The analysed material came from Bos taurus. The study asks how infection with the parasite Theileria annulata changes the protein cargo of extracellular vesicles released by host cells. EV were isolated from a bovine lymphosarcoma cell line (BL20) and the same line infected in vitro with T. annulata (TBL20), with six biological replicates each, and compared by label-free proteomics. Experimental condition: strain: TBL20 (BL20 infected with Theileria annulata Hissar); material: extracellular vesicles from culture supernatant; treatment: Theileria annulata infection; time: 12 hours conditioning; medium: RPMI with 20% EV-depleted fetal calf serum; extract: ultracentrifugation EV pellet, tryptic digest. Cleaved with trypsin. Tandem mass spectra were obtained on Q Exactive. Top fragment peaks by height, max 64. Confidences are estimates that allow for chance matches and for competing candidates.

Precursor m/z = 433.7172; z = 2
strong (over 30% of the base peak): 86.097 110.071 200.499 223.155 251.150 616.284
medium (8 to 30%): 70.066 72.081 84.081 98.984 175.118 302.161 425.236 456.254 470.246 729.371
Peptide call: HLC(+57.02)PSPR - 0.99
Formula: C36H59N13O10S | Intensity explained: 69% | Backbone bonds with an ion: 4 of 6 | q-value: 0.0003 | From protein: T-cell-specific surface glycoprotein CD28 (CD28, Q28071) | Protein positions: 138-144 | Protein's organism: Bos taurus
Matched peaks: 70.066 (immonium P), 86.097 (immonium L/I), 110.071 (immonium H), 175.118 (y1), 223.155 (a2), 251.150 (b2), 456.254 (y4), 616.284 (y5), 729.371 (y6)